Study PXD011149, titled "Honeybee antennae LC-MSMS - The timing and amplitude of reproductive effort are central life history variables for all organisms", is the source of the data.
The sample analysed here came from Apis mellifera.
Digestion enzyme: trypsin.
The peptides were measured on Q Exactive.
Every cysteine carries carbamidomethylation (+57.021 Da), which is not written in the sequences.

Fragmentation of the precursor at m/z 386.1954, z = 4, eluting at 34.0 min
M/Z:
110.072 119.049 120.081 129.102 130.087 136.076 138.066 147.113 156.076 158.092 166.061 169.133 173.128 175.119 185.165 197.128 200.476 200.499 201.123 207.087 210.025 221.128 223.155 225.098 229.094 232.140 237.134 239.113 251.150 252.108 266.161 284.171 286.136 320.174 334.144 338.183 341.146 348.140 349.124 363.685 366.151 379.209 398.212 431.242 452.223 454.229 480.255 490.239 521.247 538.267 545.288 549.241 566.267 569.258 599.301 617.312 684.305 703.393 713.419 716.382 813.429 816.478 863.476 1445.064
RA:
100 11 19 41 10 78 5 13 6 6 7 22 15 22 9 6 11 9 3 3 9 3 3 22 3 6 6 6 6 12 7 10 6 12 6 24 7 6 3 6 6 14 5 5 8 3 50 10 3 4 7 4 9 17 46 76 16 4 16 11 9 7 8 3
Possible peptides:
1. SIHNNYPVHTFGR, 99%
Modifications: none
Calculated monoisotopic mass: 1540.7535 Da
Precursor error: -0.7 ppm
Matched intensity: 66%
Cleavages seen: 11 of 12
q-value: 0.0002
From protein: Vitellogenin (Vg, Q868N5)
Residues: 585-597
Protein's organism: Apis mellifera
Measured neutral mass: 1540.752 Da
Interpreted peaks: 175.119 is y1 | 232.140 is y2 | 379.209 is y3 | 480.255 is y4 | 617.312 is y5 | 716.382 is y6 | 813.429 is y7 | 201.123 is b2 | 338.183 is b3 | 452.223 is b4 | 566.267 is b5 | 158.092 is y1-NH3 | 599.301 is y5-H2O | 398.212 is y7-H2O(2+) | 320.174 is b3-H2O | 549.241 is b5-NH3 | 454.229 is b8-H2O(2+) | 173.128 is a2 | 169.133 is PV-CO internal | 197.128 is PV internal | 223.155 is IH-CO internal | 229.094 is NN internal | 237.134 is VH internal | 239.113 is HT internal | 251.150 is IH internal | 252.108 is HN internal | 366.151 is HNN internal | 110.072 is immonium H | 120.081 is immonium F | 136.076 is immonium Y